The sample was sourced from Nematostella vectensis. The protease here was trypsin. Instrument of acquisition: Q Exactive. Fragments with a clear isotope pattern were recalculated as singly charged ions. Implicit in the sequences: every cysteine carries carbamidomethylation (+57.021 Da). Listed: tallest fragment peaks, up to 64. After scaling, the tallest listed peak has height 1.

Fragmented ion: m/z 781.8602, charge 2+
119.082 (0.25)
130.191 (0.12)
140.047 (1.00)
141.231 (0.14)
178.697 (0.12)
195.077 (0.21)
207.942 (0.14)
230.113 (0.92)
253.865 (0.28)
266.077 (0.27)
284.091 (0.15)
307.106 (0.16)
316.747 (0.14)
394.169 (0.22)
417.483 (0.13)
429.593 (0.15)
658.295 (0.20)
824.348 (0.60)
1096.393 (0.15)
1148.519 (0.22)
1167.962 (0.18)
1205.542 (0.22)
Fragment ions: 824.348 = y7, 1148.519 = y10, 1205.542 = y11, 230.113 = b2, 658.295 = y12-H2O²⁺
Call: TQQGPQVDGEQM(+15.99)TK
Estimated confidence: 90%
Lower-ranked matches: none found
Elemental formula: C62H103N19O26S
Precursor mass error: +1.0 ppm
Share of listed intensity explained: 36%
Bonds covered: 4 of 13
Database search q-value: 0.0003
Protein match: Aldehyde dehydrogenase domain-containing protein (NEMVEDRAFT_v1g179476, A7RLS5)
Protein positions: 362-375
Species: Nematostella vectensis
Measured neutral mass: 1561.706 Da